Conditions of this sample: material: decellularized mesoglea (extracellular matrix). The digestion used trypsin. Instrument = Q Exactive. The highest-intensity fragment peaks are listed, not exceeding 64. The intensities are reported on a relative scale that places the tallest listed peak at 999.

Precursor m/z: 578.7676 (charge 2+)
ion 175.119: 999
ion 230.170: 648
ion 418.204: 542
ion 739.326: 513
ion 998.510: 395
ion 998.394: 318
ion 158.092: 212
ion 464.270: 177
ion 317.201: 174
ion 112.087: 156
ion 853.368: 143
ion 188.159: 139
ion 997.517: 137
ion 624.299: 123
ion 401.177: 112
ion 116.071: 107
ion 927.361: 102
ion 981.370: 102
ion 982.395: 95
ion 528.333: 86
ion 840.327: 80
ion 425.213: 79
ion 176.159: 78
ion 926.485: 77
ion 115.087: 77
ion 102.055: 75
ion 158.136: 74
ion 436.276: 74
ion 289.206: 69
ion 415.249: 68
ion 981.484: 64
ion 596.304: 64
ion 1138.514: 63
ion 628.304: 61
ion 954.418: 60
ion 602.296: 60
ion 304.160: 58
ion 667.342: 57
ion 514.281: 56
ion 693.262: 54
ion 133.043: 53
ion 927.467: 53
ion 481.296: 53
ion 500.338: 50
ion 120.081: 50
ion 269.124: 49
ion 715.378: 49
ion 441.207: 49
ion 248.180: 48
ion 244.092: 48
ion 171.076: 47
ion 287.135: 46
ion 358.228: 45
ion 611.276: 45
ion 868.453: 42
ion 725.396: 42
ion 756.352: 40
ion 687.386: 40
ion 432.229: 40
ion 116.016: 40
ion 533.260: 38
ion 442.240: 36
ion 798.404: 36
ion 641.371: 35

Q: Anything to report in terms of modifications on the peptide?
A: Yes, this peptide has a TMT 6/10/11-plex tag on the N-terminus and carbamidomethylation on C3.

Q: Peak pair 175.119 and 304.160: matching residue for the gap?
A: The match is glutamate (E): gap 129.041, residue mass 129.043.

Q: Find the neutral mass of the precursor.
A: 1155.521 Da, obtained as 2 × (m/z − 1.00728).

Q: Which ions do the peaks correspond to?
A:
m/z 175.119: y1
m/z 304.160: y2
m/z 418.204: y3
m/z 693.262: y5
m/z 840.327: y6
m/z 317.201: b1
m/z 464.270: b2
m/z 624.299: b3
m/z 739.326: b4
m/z 853.368: b5
m/z 158.092: y1-NH3
m/z 287.135: y2-NH3
m/z 401.177: y3-NH3
m/z 289.206: a1
m/z 436.276: a2
m/z 596.304: a3
m/z 244.092: int(NE)
m/z 102.055: imm(E)
m/z 112.087: imm(R-NH3)
m/z 120.081: imm(F)
m/z 133.043: imm(C(cam))
m/z 230.170: tag ion

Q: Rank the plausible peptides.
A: [TMT6plex]-SFC[Carbamidomethyl]DNER
Est. probability: 99%